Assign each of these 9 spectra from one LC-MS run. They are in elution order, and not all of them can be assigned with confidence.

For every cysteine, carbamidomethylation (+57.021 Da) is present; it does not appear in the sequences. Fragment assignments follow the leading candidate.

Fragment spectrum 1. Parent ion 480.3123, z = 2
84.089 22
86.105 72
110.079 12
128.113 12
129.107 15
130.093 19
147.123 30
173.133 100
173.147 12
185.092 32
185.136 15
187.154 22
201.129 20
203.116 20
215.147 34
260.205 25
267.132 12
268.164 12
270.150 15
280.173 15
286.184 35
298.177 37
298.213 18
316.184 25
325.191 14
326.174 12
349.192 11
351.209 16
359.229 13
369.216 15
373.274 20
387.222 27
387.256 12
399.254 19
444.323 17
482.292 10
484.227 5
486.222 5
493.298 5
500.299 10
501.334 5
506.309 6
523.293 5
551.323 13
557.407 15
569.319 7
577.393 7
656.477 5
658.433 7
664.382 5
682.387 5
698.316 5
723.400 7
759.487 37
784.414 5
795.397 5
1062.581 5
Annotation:
- y2, 260.21
- y3, 373.27
- y4, 444.32
- y5, 557.41
- y6, 658.43
- y7, 759.49
- b2, 201.13
- b6-H2O, 569.32
- b7-H2O, 682.39
- a2, 173.13
- int. TLA-H2O, 268.16
- int. TLA, 286.18
- int. LAI, 298.21
- int. TTLA, 387.22
Best candidate: SLTTLAIIK [99%]

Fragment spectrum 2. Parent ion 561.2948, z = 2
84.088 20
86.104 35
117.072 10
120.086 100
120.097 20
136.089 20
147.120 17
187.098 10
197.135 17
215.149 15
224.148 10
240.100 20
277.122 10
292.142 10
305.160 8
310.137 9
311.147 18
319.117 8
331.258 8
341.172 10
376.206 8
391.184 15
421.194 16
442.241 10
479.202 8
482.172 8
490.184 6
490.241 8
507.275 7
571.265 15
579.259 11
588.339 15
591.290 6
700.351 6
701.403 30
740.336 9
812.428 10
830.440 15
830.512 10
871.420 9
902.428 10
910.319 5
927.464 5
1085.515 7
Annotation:
- y5, 588.34
- y6, 701.40
- y7, 830.44
- y7-H2O, 812.43
Best candidate: SGFEIEQALK [90%]

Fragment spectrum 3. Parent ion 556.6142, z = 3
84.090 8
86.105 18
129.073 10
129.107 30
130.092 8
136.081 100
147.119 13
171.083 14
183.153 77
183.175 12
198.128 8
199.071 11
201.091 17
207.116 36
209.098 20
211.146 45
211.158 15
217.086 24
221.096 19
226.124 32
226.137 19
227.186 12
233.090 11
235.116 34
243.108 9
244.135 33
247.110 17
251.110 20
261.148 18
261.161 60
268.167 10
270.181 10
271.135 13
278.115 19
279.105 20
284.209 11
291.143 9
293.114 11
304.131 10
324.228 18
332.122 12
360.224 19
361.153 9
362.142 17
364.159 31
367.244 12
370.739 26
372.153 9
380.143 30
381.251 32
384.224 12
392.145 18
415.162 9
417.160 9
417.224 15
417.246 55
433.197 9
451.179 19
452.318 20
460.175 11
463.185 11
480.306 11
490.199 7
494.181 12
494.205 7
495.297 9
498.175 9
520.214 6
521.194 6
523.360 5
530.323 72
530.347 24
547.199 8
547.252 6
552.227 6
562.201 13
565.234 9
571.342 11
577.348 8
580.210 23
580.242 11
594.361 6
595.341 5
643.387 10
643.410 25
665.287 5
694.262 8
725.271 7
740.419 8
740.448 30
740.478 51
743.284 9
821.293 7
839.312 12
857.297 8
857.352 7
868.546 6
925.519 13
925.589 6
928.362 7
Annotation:
- y2, 261.16
- y3, 360.22
- y4, 417.25
- y5, 530.32
- y6, 643.41
- y7, 740.48
- y7++, 370.74
- y9, 868.55
- y10, 925.52
- b2, 217.09
- b3, 380.14
- b4, 451.18
- b5, 580.21
- b6, 743.28
- b8, 857.35
- b9, 928.36
- y2-NH3, 244.14
- b2-H2O, 199.07
- b3-H2O, 362.14
- b5-H2O, 562.20
- b6-H2O, 725.27
- b8-H2O, 839.31
- a5, 552.23
- int. LGV, 270.18
- int. GVN, 271.14
- int. YGG, 278.12
- int. PLL, 324.23
- int. PLLG, 381.25
- int. LGVN, 384.22
- int. PLLGVN, 594.36
Best candidate: TDYAEYGGAPLLGVNK [99%]

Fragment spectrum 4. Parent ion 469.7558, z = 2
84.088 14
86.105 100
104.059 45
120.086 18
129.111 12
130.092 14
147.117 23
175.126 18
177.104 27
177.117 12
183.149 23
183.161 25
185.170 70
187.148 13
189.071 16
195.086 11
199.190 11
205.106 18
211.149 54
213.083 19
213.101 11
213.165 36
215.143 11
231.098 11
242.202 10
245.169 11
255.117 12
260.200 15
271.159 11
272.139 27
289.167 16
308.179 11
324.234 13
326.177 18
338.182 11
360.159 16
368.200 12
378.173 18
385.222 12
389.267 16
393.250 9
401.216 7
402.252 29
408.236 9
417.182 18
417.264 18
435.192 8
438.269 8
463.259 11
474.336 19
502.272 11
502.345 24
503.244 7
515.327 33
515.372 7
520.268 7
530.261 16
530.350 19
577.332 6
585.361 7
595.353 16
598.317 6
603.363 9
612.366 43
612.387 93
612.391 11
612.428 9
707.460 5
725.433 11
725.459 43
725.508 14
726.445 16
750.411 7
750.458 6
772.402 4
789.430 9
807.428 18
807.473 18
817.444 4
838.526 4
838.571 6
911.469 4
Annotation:
- y1, 147.12
- y2, 260.20
- y4, 474.34
- y5, 603.36
- y6, 750.46
- y7, 807.47
- b2, 189.07
- y1-NH3, 130.09
- y5-H2O, 585.36
Best candidate: MGFETLIK [60%]; alternatively MGFETLLK [30%]

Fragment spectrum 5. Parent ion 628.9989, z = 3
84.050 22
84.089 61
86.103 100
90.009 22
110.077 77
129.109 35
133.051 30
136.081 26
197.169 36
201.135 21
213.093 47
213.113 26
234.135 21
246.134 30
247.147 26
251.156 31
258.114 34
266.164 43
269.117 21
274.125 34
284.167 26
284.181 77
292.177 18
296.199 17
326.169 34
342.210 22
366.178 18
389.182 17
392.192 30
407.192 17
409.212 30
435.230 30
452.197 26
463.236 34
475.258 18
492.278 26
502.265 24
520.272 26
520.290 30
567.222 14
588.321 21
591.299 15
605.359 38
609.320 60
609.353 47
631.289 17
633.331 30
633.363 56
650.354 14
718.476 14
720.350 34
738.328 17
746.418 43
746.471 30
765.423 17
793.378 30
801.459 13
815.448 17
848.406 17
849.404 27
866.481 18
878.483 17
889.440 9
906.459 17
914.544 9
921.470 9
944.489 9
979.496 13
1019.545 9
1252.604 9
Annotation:
- y2, 284.17
- y5, 609.32
- y8, 979.50
- y10, 1252.60
- b2, 292.18
- b3, 407.19
- b4, 520.27
- b5, 633.36
- b6, 746.47
- b7, 906.46
- b8, 1019.55
- y5-H2O, 591.30
- y6-H2O, 720.35
- y7-H2O, 848.41
- y7-NH3, 849.40
- b3-H2O, 389.18
- b4-H2O, 502.27
- b7-NH3, 889.44
- a4, 492.28
- a5, 605.36
- int. PDI, 326.17
- int. DIH, 366.18
Best candidate: KYDLILCLQEPDIHK [99%]

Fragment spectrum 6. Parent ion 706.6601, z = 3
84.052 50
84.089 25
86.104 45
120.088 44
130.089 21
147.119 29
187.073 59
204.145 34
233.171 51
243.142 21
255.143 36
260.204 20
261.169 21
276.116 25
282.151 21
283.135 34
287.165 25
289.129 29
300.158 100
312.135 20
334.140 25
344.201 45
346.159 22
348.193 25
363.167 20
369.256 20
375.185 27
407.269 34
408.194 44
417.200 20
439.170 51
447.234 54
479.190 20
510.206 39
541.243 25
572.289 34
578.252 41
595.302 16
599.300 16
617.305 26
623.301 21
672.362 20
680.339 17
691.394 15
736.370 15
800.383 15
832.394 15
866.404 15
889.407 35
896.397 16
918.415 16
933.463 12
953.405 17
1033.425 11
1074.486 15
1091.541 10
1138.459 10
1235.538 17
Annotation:
- y4, 408.19
- y8, 896.40
- y9, 953.41
- y10++, 541.24
- y11, 1138.46
- y12, 1235.54
- b3, 439.17
- b4, 510.21
- b5, 623.30
- b6, 736.37
- y1-NH3, 130.09
- y3-NH3, 334.14
- y6-CH4SO, 617.31
- y8-CH4SO, 832.39
- b7-NH3, 866.40
Best candidate: M[Oxidation]QYALLFPGQGSQCIGM[Oxidation]GK [99%]

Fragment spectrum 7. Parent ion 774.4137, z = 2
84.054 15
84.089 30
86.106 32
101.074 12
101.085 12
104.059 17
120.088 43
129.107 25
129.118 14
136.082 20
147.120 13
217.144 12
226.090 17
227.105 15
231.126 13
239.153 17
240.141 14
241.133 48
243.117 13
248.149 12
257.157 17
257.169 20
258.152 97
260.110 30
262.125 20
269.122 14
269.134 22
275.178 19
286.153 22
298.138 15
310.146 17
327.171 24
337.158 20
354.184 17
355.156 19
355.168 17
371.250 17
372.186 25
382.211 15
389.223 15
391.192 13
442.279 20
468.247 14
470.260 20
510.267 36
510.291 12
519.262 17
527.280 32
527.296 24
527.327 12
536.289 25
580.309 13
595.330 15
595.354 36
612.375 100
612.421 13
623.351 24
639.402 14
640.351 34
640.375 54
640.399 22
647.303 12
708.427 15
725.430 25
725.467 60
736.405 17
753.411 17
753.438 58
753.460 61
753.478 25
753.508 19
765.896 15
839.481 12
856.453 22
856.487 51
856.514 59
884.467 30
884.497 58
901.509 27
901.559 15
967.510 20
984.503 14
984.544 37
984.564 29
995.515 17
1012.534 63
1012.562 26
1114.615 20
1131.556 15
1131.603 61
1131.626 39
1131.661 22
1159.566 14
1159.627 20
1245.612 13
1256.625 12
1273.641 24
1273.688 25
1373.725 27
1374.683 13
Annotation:
- y2, 275.18
- y3, 389.22
- y4, 536.29
- b2, 286.15
- b4, 470.26
- b5, 527.30
- b6, 640.38
- b7, 753.46
- b8, 884.50
- b9, 1012.56
- b10, 1159.63
- b10++, 580.31
- b11, 1273.69
- y2-H2O, 257.16
- y3-NH3, 372.19
- y4-NH3, 519.26
- y5-NH3, 647.30
- y12-H2O, 1373.73
- y12-NH3, 1374.68
- b2-NH3, 269.12
- b3-NH3, 382.21
- b5-NH3, 510.27
- b6-NH3, 623.35
- b9-NH3, 995.52
- b11-NH3, 1256.63
- a1, 129.12
- a2, 258.15
- a3, 371.25
- a4, 442.28
- a6, 612.38
- a7, 725.47
- a8, 856.51
- a9, 984.56
- a10, 1131.63
- p-NH3++, 765.90
Best candidate: RELAGILMQFNQK [99%]

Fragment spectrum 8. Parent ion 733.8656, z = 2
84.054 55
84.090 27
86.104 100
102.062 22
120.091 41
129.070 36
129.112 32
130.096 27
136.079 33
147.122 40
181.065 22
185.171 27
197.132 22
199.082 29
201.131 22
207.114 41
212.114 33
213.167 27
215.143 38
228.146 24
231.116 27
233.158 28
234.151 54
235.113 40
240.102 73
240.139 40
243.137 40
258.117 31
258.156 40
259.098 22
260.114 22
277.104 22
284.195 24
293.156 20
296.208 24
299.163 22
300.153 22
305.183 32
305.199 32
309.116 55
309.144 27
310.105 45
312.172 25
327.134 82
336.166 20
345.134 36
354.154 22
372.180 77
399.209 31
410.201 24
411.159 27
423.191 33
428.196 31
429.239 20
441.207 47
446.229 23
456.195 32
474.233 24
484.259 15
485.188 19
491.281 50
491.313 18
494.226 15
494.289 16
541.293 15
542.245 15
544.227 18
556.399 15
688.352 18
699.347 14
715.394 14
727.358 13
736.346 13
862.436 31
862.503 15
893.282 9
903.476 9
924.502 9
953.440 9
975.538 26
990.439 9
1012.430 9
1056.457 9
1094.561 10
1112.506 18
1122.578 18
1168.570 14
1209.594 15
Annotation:
- y2, 234.15
- y3, 305.18
- y5, 491.28
- y8, 862.44
- y9, 975.54
- y10, 1122.58
- y11, 1209.59
- b2, 258.12
- b3, 345.13
- y7-H2O, 715.39
- b2-H2O, 240.10
- b3-H2O, 327.13
Best candidate: EQSFIEEISVASK [99%]

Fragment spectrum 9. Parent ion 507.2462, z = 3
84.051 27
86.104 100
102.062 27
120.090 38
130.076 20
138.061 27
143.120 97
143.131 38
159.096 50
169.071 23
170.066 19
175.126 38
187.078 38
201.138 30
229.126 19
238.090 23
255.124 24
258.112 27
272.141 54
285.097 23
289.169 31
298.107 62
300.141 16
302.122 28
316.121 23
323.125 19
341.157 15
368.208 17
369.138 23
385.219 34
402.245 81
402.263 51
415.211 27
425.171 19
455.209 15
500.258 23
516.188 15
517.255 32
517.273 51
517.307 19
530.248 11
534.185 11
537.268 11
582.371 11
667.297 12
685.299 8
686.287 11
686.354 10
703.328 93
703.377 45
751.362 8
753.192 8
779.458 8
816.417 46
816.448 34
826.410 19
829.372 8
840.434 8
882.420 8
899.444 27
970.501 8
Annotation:
- y2, 289.17
- y3, 402.25
- y4, 517.27
- y5, 703.33
- y6, 816.45
- y2-NH3, 272.14
- y3-NH3, 385.22
- y4-NH3, 500.26
- y8-CH4SO, 970.50
- b7-H2O, 686.29
- a2, 143.12
- int. GEA, 258.11
Best candidate: GIEGEAM[Oxidation]LWDLNR [90%]

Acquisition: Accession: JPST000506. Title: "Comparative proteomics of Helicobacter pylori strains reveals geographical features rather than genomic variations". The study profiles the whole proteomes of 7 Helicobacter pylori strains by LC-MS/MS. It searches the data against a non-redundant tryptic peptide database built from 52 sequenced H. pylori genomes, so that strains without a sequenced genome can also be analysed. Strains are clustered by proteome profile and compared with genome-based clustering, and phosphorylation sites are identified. Enzymatic digestion was performed using trypsin.